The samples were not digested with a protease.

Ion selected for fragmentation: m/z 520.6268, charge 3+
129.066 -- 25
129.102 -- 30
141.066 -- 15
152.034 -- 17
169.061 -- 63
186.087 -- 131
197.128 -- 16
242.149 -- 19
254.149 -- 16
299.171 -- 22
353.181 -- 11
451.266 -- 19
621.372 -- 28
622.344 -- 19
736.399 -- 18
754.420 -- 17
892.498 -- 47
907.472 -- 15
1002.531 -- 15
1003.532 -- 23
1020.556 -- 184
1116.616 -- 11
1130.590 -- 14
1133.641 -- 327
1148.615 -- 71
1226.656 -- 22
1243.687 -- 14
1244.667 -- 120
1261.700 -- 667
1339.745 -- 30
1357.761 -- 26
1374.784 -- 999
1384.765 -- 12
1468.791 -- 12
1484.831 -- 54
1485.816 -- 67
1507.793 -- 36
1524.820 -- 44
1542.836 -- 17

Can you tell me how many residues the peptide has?
Its length is 13 residues.

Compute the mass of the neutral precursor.
Computed: 1558.859 Da. Method: (m/z − 1.00728) × 3.

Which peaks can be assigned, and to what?
y3 = 451.266, y5 = 621.372, y6 = 736.399, y7 = 892.498, y8 = 1020.556, y9 = 1133.641, y10 = 1261.700, y11 = 1374.784, b2 = 186.087, b3 = 299.171, y8-NH3 = 1003.532, y9-NH3 = 1116.616, y10-H2O = 1243.687, y10-NH3 = 1244.667, y10-H2O++ = 622.344, y11-NH3 = 1357.761, y12-H2O = 1484.831, y12-NH3 = 1485.816, b2-NH3 = 169.061, int. QL = 242.149

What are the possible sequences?
GQLQIQRDGIYRL (confidence 99%)